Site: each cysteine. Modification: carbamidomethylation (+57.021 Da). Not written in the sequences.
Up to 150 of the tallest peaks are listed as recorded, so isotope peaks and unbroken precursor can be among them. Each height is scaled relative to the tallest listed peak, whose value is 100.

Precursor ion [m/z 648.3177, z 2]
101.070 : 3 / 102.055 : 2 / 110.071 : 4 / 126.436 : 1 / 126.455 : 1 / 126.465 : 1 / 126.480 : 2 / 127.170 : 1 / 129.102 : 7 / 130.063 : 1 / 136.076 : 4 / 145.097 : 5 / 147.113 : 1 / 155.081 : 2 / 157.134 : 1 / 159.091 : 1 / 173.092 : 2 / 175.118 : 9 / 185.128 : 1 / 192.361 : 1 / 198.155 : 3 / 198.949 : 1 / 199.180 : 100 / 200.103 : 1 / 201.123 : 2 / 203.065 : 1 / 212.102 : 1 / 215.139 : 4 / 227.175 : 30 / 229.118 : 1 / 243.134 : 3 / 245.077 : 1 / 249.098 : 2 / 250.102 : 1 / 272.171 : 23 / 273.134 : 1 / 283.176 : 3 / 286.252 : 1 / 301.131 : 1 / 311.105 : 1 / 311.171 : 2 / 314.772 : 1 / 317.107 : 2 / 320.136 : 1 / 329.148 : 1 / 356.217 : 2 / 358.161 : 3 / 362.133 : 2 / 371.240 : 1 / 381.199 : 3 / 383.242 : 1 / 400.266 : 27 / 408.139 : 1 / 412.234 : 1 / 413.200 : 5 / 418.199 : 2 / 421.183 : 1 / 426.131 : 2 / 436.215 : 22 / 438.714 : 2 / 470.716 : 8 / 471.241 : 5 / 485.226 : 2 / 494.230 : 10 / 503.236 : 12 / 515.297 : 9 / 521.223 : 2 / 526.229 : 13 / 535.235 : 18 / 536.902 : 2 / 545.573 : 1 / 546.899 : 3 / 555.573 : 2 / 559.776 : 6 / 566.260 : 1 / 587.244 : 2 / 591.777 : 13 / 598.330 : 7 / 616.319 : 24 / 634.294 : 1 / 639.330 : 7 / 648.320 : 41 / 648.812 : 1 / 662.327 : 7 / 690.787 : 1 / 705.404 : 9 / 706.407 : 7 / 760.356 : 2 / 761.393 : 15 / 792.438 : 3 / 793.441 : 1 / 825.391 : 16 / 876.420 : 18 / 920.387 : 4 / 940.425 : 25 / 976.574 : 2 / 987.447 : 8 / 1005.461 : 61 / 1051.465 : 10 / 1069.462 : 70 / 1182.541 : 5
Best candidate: LIEDYM(ox)DKPR
Match probability: 0.99
Chemical formula: C56H90N14O19S | Precursor mass error: -1.5 ppm | Backbone bonds with an ion: 9 of 9 | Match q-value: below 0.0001 | Species: Sordaria macrospora | Precursor neutral mass: 1294.621 Da
Identified fragments: y1 +R (175.118), y2 +P (272.171), y3 +K (400.266), y4 +D (515.297), y5 +M(ox) (662.327), y6 +Y (825.391), y6 2+ (413.200), y7 +D (940.425), y7 2+ (470.716), y8 +E (1069.462), y8 2+ (535.235), y9 +I (1182.541), y9 2+ (591.777), b2 +LI (227.175), b3 +E (356.217), b4 +D (471.241), y3-NH3 (383.242), y5-CH4SO (598.330), y6-CH4SO (761.393), y6-CH4SO 2+ (381.199), y7-CH4SO (876.420), y7-CH4SO 2+ (438.714), y8-CH4SO (1005.461), y8-CH4SO 2+ (503.236), y8-H2O 2+ (526.229), y9-CH4SO 2+ (559.776), a2 (199.180), parent-CH4SO 2+ (616.319), parent 2+ (648.320), int IE-CO (215.139), int IE (243.134), int ED (245.077), int YM(ox) (311.105), int IED (358.161), int EDY (408.139), int DYM(ox) (426.131), int IEDY (521.223), imm E (102.055), imm Y (136.076)

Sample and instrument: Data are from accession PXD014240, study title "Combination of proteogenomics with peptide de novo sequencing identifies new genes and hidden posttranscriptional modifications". Sample organism: Sordaria macrospora. Conditions of this sample: strain: R19027 (wild type); genotype: wild type; genome: PRJNA391581; material: mycelium; time: 7 days; medium: BMM liquid medium; method: trypsin digestion, pH 8. Protease used: trypsin.